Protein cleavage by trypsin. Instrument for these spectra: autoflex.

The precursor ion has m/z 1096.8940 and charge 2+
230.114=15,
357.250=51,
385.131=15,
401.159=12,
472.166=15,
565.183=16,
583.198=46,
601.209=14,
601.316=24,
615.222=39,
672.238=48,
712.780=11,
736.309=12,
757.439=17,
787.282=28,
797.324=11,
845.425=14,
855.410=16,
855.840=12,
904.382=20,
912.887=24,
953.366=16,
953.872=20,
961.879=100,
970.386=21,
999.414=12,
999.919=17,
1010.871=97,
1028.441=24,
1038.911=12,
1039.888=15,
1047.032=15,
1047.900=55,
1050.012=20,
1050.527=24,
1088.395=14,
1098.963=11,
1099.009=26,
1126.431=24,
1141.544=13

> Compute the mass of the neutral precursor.
With 1.00728 as the proton mass, (m/z − 1.00728) × 2 = 2191.773 Da.

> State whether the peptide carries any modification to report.
Yes: phosphorylation on S9 and phosphorylation on S12.

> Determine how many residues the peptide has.
Residues: 19.

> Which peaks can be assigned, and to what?
357.25 y3, 601.32 y5, 1126.43 y9, 1010.87 y17(2+), 385.13 b4, 472.17 b5, 601.21 b6, 672.24 b7, 787.28 b8, 1028.44 y9-H3PO4, 1141.54 y10-H3PO4, 855.84 y15-H3PO4(2+), 961.88 y17-H3PO4(2+), 583.20 b6-H2O, 1047.90 precursor-H3PO4(2+), 1088.40 precursor-NH3(2+), 615.22 internal PDSEAD

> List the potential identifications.
GDPDSEADS[Phospho]IDS[Phospho]DQEDPLK
Chance of being right: 98%

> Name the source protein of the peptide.
KAT8 regulatory NSL complex subunit 2 (KANSL2, Q9H9L4), residues 164 to 182.

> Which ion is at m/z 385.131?
The signal at m/z 385.131 corresponds to b4, namely the first 4 residues (GDPD), charge 1+.